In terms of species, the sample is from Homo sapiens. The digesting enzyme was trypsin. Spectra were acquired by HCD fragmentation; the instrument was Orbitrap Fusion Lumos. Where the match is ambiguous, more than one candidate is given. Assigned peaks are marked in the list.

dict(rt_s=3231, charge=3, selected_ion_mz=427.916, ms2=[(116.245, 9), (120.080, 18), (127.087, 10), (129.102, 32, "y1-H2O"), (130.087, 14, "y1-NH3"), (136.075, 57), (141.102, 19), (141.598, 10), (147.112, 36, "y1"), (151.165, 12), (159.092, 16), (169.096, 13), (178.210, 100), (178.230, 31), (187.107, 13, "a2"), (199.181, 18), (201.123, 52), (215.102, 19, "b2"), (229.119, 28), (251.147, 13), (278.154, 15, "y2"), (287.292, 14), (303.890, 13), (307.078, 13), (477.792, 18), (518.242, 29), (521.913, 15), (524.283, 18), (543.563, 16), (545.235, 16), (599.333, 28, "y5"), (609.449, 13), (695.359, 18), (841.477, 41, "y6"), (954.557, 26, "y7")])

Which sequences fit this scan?
VDILK(gg)AHLMK
Chance of being right: 99%

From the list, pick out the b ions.
b2.

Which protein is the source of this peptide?
Protein phosphatase 3 catalytic subunit alpha (PPP3CA, Q08209), residues 43 to 52.

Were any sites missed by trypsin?
There are none.